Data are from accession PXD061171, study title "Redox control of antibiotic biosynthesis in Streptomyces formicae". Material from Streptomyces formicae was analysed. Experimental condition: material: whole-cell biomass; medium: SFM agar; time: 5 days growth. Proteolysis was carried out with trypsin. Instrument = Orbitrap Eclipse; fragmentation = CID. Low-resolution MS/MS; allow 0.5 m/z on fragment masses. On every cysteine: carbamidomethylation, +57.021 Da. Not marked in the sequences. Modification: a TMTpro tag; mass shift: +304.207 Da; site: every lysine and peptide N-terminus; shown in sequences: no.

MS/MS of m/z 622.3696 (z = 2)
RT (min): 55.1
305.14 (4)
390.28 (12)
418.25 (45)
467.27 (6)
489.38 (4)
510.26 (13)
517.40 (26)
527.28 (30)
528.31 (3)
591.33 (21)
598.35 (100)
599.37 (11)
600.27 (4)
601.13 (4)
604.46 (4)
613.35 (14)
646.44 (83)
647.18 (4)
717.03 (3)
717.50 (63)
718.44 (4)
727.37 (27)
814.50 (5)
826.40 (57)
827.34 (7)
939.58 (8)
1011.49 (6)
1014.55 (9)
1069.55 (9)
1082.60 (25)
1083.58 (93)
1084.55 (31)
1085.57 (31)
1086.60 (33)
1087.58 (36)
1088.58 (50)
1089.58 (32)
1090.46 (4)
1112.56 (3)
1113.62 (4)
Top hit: LVEAPPGTR, high
PTMs: only the fixed ones; Chemical formula: C49[13C]7H95N13[15N]2O16; Calculated mass: 1242.7257 Da; Precursor mass error: -0.8 ppm; Explained intensity: 55%; Bonds covered: 6 of 8; From protein: Extracellular small neutral protease (KY5_0090c, A0A291Q0S3); Protein positions: 74-82; Taxon: Streptomyces formicae; Order not fixed by the main ion series: P6-T8
Ion assignments: 527.28 = y5; 598.35 = y6; 727.37 = y7; 826.40 = y8; 418.25 = b1; 517.40 = b2; 646.44 = b3; 717.50 = b4; 814.50 = b5; 1069.55 = b8; 510.26 = y5-NH3; 390.28 = a1; 489.38 = a2; 613.35 = precursor-H2O^2+; 528.31 = y5 13C; 599.37 = y6 13C; 718.44 = b4 13C; 827.34 = y8 13C